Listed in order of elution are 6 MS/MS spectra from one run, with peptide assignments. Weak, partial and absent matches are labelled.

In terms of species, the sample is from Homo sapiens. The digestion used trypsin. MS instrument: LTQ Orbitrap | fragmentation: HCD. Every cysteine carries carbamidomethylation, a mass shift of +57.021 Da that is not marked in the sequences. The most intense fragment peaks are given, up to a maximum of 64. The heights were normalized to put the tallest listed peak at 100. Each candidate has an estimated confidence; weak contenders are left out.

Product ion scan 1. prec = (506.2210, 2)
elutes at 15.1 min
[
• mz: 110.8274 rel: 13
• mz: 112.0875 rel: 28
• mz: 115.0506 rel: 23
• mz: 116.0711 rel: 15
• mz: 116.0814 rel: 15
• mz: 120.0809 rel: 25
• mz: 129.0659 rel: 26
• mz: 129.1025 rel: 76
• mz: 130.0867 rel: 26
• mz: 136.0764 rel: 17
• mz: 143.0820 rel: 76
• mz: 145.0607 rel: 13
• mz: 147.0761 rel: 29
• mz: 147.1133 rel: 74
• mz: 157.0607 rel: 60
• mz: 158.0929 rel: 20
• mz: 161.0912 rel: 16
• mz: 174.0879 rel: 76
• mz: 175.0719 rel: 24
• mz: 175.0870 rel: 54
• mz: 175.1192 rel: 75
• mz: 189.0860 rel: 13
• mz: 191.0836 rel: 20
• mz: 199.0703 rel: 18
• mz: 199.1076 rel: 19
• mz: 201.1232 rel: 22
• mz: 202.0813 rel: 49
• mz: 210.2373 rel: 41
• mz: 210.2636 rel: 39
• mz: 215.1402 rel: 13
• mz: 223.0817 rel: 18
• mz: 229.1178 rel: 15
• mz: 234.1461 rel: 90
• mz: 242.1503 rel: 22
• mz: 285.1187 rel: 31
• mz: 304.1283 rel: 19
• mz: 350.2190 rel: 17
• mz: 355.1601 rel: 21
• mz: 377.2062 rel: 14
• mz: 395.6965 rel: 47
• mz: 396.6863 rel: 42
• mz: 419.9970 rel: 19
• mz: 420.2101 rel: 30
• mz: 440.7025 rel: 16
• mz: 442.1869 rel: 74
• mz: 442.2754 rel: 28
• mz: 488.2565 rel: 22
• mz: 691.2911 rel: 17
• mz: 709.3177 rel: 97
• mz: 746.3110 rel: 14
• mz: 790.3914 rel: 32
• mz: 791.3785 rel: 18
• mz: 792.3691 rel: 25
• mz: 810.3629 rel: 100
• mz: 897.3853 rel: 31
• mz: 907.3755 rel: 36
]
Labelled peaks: [(147.11, "y1"), (234.15, "y2"), (420.21, "y4"), (709.32, "y6"), (355.16, "y6^2"), (810.36, "y7"), (897.39, "y8"), (202.08, "b2"), (129.10, "y1-H2O"), (130.09, "y1-NH3"), (396.69, "y7-H2O^2"), (285.12, "b3-H2O"), (174.09, "a2")]
Plausible peptides:
1) NSTW[Oxidation]SGESK 75%
2) none of these 25%

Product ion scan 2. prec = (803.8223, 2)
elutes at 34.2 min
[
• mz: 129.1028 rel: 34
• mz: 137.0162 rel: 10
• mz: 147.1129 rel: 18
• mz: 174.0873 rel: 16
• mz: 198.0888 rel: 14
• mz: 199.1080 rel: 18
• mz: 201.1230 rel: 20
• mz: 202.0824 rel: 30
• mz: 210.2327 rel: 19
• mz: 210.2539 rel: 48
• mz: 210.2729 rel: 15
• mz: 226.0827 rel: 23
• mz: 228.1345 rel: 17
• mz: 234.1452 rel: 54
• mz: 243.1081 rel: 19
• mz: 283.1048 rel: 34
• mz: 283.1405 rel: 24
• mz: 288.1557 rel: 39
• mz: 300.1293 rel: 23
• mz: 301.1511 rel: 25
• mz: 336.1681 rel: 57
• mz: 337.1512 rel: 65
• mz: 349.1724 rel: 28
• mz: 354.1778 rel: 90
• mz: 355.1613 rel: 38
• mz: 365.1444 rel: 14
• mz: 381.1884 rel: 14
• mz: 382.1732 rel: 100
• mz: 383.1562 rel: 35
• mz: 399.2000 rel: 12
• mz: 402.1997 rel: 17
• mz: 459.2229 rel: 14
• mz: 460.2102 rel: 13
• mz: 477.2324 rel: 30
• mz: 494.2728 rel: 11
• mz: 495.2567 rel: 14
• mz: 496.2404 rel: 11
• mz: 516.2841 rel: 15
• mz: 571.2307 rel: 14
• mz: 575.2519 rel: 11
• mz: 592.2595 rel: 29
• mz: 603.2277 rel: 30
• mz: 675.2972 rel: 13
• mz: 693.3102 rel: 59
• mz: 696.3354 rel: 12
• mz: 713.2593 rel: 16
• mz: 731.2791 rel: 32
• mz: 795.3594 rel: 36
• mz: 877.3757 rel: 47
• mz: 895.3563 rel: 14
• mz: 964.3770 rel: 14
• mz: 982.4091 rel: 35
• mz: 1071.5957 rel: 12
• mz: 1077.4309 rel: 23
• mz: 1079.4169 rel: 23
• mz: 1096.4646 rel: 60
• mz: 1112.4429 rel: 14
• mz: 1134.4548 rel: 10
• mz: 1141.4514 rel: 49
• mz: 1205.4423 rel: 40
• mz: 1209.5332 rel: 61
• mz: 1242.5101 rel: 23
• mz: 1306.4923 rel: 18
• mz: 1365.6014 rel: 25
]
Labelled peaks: [(147.11, "y1"), (731.28, "y5"), (1205.44, "y9"), (603.23, "y9^2"), (1306.49, "y10"), (202.08, "b2"), (301.15, "b3"), (402.20, "b4"), (1134.45, "b10"), (129.10, "y1-H2O"), (283.14, "b3-H2O"), (174.09, "a2")]
Plausible peptides:
1) NSVTPDMMEEM[Dioxidation]YK 30%
2) NSVTPDM[Dioxidation]MEEMYK 5%
3) NSVTPDMM[Dioxidation]EEMYK 5%
4) none of these 60%

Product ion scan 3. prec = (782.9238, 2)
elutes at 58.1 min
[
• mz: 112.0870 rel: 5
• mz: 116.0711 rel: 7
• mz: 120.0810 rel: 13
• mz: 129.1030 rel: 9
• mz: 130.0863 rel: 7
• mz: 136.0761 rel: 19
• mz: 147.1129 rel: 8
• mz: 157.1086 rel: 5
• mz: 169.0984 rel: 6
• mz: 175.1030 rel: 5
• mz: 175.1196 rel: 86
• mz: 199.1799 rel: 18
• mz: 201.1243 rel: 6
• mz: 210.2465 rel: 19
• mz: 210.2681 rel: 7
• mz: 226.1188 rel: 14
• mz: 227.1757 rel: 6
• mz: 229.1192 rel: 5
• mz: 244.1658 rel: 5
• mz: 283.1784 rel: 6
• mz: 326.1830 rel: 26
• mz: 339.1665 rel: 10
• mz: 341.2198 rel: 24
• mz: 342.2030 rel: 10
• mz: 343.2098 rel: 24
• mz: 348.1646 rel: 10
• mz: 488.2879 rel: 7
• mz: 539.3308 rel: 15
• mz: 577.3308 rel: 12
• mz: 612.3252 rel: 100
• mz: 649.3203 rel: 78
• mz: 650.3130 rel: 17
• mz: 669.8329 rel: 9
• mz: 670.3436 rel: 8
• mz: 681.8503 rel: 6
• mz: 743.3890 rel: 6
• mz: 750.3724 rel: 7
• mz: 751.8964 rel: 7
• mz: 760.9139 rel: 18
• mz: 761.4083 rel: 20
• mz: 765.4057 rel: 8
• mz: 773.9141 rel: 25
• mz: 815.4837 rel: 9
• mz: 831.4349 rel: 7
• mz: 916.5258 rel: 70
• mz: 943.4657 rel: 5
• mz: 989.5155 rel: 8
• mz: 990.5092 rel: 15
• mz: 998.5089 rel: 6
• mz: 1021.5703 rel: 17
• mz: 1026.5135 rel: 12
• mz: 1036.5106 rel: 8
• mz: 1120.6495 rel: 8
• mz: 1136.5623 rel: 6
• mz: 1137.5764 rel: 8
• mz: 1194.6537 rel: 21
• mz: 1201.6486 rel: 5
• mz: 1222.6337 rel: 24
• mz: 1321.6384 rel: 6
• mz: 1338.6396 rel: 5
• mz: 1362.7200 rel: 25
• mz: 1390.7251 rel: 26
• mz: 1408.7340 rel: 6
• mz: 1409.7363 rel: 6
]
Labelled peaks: [(175.12, "y1"), (343.21, "y3"), (539.33, "y5"), (815.48, "y7"), (916.53, "y8"), (1201.65, "y11"), (669.83, "y12^2"), (227.18, "b2"), (649.32, "b6"), (750.37, "b7"), (1026.51, "b9"), (1222.63, "b11"), (1390.73, "b13"), (157.11, "y1-H2O"), (326.18, "y3-NH3"), (1321.64, "y12-NH3"), (199.18, "a2"), (773.91, "parent-H2O^2"), (169.10, "int PA"), (112.09, "Imm-R-NH3"), (136.08, "Imm-Y")]
Plausible peptides:
1) LLDAVDTYIPVPAR with a sodium ion in place of a proton (+21.982 Da); the site is not settled 90%

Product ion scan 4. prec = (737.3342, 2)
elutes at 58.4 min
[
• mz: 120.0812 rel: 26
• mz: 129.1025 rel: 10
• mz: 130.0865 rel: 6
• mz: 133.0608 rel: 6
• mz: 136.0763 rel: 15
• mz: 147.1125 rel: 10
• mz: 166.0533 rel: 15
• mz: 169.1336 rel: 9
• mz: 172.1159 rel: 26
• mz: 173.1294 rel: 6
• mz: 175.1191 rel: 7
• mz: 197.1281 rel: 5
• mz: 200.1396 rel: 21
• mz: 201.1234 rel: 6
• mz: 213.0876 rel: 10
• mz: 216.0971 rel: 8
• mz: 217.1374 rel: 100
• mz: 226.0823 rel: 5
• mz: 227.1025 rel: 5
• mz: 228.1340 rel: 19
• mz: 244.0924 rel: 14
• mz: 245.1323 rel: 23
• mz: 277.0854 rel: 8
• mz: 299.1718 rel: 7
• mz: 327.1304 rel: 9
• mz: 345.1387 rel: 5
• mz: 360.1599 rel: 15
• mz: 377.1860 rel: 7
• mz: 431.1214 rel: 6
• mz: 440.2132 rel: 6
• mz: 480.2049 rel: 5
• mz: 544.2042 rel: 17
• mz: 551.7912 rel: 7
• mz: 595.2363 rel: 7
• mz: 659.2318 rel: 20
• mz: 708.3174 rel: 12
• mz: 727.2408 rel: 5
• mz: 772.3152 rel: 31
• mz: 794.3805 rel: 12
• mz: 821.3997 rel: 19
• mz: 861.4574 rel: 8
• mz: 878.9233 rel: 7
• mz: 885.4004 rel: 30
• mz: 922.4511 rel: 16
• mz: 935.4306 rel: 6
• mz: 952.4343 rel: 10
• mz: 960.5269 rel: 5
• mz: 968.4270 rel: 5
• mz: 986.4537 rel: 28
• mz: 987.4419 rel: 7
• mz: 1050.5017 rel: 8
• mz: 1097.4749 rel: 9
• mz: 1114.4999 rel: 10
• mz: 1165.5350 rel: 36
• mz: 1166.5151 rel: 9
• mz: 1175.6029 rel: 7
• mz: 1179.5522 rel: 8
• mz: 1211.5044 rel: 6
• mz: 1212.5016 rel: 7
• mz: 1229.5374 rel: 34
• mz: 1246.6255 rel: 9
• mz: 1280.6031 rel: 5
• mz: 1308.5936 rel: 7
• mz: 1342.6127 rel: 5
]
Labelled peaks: [(166.05, "y1"), (659.23, "y5"), (772.32, "y6"), (885.40, "y7"), (986.45, "y8"), (1114.50, "y9"), (1229.54, "y10"), (1342.61, "y11"), (245.13, "b2"), (360.16, "b3"), (952.43, "b8"), (1179.55, "b10"), (1308.59, "b11"), (277.09, "y2-H2O"), (345.14, "y3-CH4SO"), (595.24, "y5-CH4SO"), (708.32, "y6-CH4SO"), (821.40, "y7-CH4SO"), (922.45, "y8-CH4SO"), (968.43, "y8-H2O"), (1050.50, "y9-CH4SO"), (1097.47, "y9-NH3"), (1165.54, "y10-CH4SO"), (1211.50, "y10-H2O"), (1212.50, "y10-NH3"), (935.43, "b8-NH3"), (217.14, "a2"), (200.14, "int LN-CO"), (216.10, "int DQ-CO"), (228.13, "int LN"), (244.09, "int DQ")]
Plausible peptides:
1) MLDQTLLDLNEM[Oxidation], carrying a sodium ion in place of a proton (+21.982 Da) at an undetermined site 90%

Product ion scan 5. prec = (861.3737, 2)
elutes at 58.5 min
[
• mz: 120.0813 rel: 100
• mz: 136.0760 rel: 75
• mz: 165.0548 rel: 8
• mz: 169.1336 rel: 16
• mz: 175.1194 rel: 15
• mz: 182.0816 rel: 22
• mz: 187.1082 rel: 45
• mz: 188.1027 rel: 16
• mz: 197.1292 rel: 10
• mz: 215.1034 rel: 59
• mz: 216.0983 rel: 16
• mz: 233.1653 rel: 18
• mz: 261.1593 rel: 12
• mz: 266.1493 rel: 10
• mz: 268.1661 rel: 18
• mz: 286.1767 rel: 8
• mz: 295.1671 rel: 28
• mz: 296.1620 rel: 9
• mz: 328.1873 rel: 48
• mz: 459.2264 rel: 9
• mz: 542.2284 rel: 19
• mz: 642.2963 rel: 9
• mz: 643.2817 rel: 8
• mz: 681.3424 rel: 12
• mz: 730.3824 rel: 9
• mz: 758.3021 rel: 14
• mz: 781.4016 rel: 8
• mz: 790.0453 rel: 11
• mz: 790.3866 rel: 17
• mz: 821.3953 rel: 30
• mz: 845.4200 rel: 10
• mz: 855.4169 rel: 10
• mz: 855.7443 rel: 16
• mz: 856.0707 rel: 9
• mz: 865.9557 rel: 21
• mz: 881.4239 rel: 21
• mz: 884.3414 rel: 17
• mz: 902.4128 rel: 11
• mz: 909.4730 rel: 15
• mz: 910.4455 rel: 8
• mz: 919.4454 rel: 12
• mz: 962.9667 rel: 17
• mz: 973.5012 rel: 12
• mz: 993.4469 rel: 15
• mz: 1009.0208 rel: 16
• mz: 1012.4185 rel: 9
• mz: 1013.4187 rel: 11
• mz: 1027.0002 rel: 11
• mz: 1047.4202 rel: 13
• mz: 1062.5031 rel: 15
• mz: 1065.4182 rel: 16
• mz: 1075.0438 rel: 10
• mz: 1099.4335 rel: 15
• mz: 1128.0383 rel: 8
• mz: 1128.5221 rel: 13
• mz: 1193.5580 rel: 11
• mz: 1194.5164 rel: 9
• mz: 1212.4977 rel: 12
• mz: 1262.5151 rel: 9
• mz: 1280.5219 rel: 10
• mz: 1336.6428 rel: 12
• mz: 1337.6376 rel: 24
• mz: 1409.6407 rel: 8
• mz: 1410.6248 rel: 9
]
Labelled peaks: [(182.08, "y1"), (295.17, "y2"), (216.10, "b2"), (642.30, "b6"), (1280.52, "b12"), (1012.42, "b10-H2O"), (1099.43, "b11-H2O"), (1262.52, "b12-H2O"), (188.10, "a2"), (296.16, "int TPP"), (542.23, "int PPTMD"), (643.28, "int PPTMDT"), (120.08, "Imm-F"), (136.08, "Imm-Y"), (1013.42, "b10-H2O M+1")]
Plausible peptides:
1) NTPPTMDTDGSYFLY 85%
2) none of these 15%

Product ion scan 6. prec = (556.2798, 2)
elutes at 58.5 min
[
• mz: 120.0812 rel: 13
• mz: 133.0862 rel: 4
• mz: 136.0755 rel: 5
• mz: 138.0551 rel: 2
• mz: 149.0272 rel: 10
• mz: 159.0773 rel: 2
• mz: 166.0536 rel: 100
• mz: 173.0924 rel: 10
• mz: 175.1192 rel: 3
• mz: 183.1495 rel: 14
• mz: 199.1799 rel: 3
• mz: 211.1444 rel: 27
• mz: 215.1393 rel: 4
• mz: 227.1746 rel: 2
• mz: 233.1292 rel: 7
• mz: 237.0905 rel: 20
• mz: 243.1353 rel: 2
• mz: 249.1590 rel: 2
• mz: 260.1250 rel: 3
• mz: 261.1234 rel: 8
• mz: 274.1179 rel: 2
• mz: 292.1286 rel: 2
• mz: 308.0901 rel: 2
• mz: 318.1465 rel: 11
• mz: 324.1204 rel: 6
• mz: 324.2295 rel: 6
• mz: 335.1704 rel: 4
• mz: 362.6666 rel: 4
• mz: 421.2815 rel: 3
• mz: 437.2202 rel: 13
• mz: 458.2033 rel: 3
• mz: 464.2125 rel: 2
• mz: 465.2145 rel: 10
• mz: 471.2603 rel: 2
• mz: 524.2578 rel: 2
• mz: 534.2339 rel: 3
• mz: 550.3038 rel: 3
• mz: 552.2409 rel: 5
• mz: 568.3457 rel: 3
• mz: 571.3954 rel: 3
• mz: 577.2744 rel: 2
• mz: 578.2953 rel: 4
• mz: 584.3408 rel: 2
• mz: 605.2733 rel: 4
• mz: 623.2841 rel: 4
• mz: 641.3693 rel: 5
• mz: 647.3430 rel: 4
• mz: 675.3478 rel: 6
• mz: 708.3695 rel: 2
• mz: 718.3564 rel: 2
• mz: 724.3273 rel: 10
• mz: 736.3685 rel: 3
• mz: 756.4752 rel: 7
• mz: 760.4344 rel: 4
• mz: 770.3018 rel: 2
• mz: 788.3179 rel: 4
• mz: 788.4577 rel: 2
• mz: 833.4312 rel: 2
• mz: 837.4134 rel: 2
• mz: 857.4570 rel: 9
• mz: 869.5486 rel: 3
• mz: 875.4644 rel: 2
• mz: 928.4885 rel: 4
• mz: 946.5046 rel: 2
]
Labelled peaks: [(166.05, "y1"), (237.09, "y2"), (324.12, "y3"), (788.32, "y7"), (211.14, "b2"), (324.23, "b3"), (421.28, "b4"), (584.34, "b5"), (641.37, "b6"), (875.46, "b8"), (946.50, "b9"), (173.09, "y2-CH4SO"), (260.13, "y3-CH4SO"), (464.21, "y5-CH4SO"), (724.33, "y7-CH4SO"), (837.41, "y8-CH4SO"), (857.46, "b8-H2O"), (928.49, "b9-H2O"), (183.15, "a2"), (159.08, "int SA"), (233.13, "int PY-CO"), (261.12, "int PY"), (274.12, "int GFS-H2O"), (292.13, "int GFS"), (318.15, "int PYG"), (465.21, "int PYGF"), (471.26, "int PLPY"), (623.28, "int PYGFSA"), (675.35, "int PLPYGF"), (120.08, "Imm-F"), (136.08, "Imm-Y")]
Plausible peptides:
1) LPLPYGFSAM[Oxidation] 99%